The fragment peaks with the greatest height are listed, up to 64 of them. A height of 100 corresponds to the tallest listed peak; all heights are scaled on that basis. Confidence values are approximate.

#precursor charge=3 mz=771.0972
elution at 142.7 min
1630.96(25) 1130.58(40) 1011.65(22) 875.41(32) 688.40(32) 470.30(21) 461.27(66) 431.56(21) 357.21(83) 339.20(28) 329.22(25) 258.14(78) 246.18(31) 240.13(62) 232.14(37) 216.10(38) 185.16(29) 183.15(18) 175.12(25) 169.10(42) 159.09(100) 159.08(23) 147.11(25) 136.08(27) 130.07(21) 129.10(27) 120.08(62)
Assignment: VSAVVLSQGQLVWQQNISQVK, probability 0.90
PTMs: none
Formula: C103H171N29O31
Calculated monoisotopic mass: 2310.2696 Da
Precursor mass error: +0.1 ppm
Bonds covered: 6 of 20
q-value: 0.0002
Protein: Outer membrane protein assembly factor BamB (bamB, B4EZT0)
Residues: 214-234
Protein's organism: Proteus mirabilis
Residues the ladder does not order: V1-A3, V5-Q15, N16-I17, S18-Q19
Annotation:
1630.96(25)(n/a) 1130.58(40)(n/a) 1011.65(22)(n/a) 875.41(32)(n/a) 688.40(32)(y6) 470.30(21)(n/a) 461.27(66)(y4) 431.56(21)(n/a) 357.21(83)(b4) 339.20(28)(b4-H2O) 329.22(25)(a4) 258.14(78)(b3) 246.18(31)(y2) 240.13(62)(b3-H2O) 232.14(37)(n/a) 216.10(38)(internal SQ) 185.16(29)(n/a) 183.15(18)(n/a) 175.12(25)(n/a) 169.10(42)(b2-H2O) 159.09(100)(W immonium) 159.08(23)(n/a) 147.11(25)(y1) 136.08(27)(n/a) 130.07(21)(n/a) 129.10(27)(y1-H2O) 120.08(62)(n/a)

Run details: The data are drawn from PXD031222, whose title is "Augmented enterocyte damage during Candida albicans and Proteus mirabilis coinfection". Species in the dataset: Candida albicans and Proteus mirabilis HI4320. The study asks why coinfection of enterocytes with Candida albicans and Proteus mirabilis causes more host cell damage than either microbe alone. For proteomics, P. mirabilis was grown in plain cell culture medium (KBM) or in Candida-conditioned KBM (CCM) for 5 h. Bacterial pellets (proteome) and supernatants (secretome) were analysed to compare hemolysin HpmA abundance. Experimental condition: strain: HI4320; medium: KBM cell culture medium; treatment: none (unconditioned medium); time: 5 h. Proteins were proteolysed with trypsin. Run on Q Exactive HF.